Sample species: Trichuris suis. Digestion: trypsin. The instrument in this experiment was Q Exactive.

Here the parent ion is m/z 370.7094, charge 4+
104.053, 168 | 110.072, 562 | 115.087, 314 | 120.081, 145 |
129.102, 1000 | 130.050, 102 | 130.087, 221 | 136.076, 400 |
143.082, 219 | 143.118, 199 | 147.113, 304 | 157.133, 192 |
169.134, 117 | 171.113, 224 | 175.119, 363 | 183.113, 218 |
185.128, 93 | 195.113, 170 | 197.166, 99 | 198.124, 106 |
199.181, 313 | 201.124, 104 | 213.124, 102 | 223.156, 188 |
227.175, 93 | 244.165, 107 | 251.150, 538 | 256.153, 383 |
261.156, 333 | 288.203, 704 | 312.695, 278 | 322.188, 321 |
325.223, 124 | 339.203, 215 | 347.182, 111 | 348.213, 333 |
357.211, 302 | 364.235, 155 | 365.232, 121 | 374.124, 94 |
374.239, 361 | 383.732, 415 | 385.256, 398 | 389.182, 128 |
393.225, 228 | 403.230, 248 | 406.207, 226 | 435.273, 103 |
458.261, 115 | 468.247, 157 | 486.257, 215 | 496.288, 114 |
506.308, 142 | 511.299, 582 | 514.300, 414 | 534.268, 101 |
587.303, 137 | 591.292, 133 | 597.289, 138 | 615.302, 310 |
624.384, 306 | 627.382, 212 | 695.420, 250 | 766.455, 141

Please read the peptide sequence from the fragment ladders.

The neutral mass calculated from the precursor m/z 370.7094 and charge 4+ is 1478.808 Da.

y ladder, starting at 19.018 for water plus a proton, read from the C-terminus:
y1 147.113: +128.095 = K
y2 261.156: +114.043 = N
y3 374.239: +113.083 = L/I
y4 511.299: +137.060 = H
y5 624.384: +113.085 = L/I
y6 695.420: +71.036 = A
y7 766.455: +71.035 = A
From: last y ion; to: whole peptide (MH+); difference: 713.36 = an unresolved gap

In the b series, reading runs from the N-terminus and begins at a proton (1.007):
b 357.211: +356.204 = an unresolved gap
b 486.257: +129.046 = E
b 615.302: +129.045 = E

Across the two ladders, b 615.302 to the complement of y 766.455: 99.07 = V

Putting the steps together: <gap 356.204>EEVAALHLNK. This is not a full sequence. L is written for L/I.

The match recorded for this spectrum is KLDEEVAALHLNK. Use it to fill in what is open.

The gap of 356.204 is KLD, calculated 356.206.
Peptide mass: 1478.809 Da (calculated).

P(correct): 99%
Annotated peaks: 110.072 [immonium H] | 129.102 [y1-H2O] | 130.087 [y1-NH3] | 147.113 [y1] | 256.153 [y4^2+] | 261.156 [y2] | 312.695 [y5^2+] | 322.188 [int(ALH)] | 339.203 [b3-H2O] | 348.213 [y6^2+] | 357.211 [b3] | 364.235 [int(LHL)] | 374.239 [y3] | 383.732 [y7^2+] | 393.225 [int(AALH)] | 435.273 [int(ALHL)] | 458.261 [a4] | 468.247 [b4-H2O] | 486.257 [b4] | 511.299 [y4] | 587.303 [a5] | 597.289 [b5-H2O] | 615.302 [b5] | 624.384 [y5] | 695.420 [y6] | 766.455 [y7]
Another precursor seems to contribute: KYNLGMDLR [z=3] - 175.119 [y1] | 288.203 [y2] | 403.230 [y3] | 406.207 [b3] | 534.268 [y4] | 591.292 [y5]